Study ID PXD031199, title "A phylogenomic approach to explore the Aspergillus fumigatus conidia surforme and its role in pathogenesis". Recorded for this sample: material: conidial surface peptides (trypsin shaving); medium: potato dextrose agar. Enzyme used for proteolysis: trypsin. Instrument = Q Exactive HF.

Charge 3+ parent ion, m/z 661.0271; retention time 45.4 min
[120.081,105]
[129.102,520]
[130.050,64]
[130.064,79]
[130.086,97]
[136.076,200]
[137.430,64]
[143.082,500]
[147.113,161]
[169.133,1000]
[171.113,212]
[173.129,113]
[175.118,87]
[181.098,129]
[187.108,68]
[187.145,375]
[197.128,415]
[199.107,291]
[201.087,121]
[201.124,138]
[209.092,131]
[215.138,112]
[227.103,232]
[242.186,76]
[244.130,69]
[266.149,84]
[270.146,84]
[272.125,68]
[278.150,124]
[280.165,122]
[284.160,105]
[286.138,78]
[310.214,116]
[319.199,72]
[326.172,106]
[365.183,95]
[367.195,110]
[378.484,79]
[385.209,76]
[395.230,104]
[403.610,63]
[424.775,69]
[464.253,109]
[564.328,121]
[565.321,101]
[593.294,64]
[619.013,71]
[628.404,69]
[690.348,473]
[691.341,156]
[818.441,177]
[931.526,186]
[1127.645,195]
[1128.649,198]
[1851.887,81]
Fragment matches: {"y1-H2O": 129.102, "b2": 143.082, "y6": 690.348, "y10 13C": 1128.649, "y10": 1127.645, "y8": 931.526, "y7": 818.441, "y1": 147.113, "y2": 278.150, "y10++": 564.328, "PVI internal": 310.214, "y4": 464.253, "EPV internal": 326.172, "PVS internal": 284.160, "PTPV internal": 395.230, "y1-NH3": 130.086, "y3": 365.183, "PVS-H2O internal": 266.149, "STP internal": 286.138, "PVST internal": 385.209, "a3": 244.130, "b3": 272.125, "y5": 593.294}
Assignment: AAEPVSTPTPVIKPEVSMK
Confidence: 99%
Other candidates: none close
Elemental formula: C88H149N21O28S | Calculated mass: 1980.0602 Da | Mass error: -0.3 ppm | Intensity explained: 43% | Cleavages seen: 11 of 18